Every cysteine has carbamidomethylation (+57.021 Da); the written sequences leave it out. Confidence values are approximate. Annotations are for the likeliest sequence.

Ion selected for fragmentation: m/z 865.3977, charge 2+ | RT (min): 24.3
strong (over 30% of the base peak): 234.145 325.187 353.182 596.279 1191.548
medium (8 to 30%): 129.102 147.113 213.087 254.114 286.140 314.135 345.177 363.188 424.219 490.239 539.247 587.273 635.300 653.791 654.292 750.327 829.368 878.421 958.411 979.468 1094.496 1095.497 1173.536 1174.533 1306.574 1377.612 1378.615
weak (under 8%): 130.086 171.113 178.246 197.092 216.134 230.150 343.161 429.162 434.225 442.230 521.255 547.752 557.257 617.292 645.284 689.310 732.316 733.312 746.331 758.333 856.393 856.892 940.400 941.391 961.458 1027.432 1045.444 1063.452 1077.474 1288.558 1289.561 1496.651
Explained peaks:
- 353.182: b4
- 1191.548: y11
- 596.279: y11 2+
- 325.187: a4
- 234.145: y2
- 979.468: y9
- 750.327: y7
- 424.219: b5
- 254.114: b3
- 129.102: y1-H2O
- 635.300: y6
- 1306.574: y12
- 1378.615: y13 13C
- 1377.612: y13
- 1174.533: y11-NH3
- 1173.536: y11-H2O
- 490.239: y9 2+
- 878.421: y8
- 1095.497: b11
- 587.273: y11-H2O 2+
- 314.135: internal PDT
- 213.087: internal DP
- 286.140: internal VAD
- 539.247: b6
- 345.177: y3-H2O
- 147.113: y1
- 654.292: y12 2+ 13C
- 1094.496: y10
- 653.791: y12 2+
- 363.188: y3
- 197.092: b2
- 856.892: precursor-NH3 2+
- 216.134: y2-H2O
- 521.255: y5
- 689.310: y13 2+
- 557.257: internal PDTKD
- 442.230: internal PDTK
- 343.161: internal GVAD
- 961.458: y9-H2O
- 130.086: y1-NH3
- 1289.561: y12-NH3
- 547.752: y10 2+
- 429.162: internal DPDT
- 856.393: precursor-H2O 2+
- 645.284: y12-NH3 2+
- 434.225: y4
- 733.312: b8-H2O
- 171.113: internal VA
- 617.292: y6-H2O
- 732.316: y7-H2O
- 1496.651: b15
- 1288.558: y12-H2O
- 230.150: internal TK
Possible sequences:
1) VN(-17.03)GVADPDTKDNSAESK [0.75]

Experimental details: Species sampled: Prevotella intermedia ATCC 25611 = DSM 20706. The digest was prepared with trypsin. Instrument used: Orbitrap Fusion Lumos.